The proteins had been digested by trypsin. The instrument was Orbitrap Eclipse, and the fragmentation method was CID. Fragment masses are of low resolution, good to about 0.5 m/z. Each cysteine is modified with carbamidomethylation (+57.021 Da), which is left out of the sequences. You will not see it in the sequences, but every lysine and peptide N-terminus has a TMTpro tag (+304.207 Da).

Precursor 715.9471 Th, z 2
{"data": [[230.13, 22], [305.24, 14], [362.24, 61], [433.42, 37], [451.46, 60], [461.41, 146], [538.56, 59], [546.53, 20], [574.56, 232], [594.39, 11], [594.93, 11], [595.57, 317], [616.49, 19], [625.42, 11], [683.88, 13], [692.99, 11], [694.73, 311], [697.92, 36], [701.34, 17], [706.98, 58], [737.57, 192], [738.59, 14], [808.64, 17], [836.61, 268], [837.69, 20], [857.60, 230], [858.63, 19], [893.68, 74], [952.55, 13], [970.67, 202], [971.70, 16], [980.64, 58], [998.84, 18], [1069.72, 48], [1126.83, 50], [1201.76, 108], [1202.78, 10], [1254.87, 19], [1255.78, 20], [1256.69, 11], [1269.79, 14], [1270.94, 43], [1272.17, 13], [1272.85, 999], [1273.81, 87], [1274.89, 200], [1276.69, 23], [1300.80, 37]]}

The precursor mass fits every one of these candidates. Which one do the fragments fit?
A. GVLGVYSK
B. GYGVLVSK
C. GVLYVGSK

GVLYVGSK (C). Matches (b and y ions) = 11 for A, 6 for B and 14 for C.

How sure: 99%
Peak identities: b1 at 362.24, y1 at 451.46, b2 at 461.41, y2 at 538.56, a3 at 546.53, b3 at 574.56, y3 at 595.57, y4 at 694.73, precursor-H2O^2+ at 706.98, b4 at 737.57, b4 M+1 at 738.59, b5 at 836.61, b5 M+1 at 837.69, y5 at 857.60, y5 M+1 at 858.63, b6 at 893.68, y6 at 970.67, y6 M+1 at 971.70, b7 at 980.64, y7 at 1069.72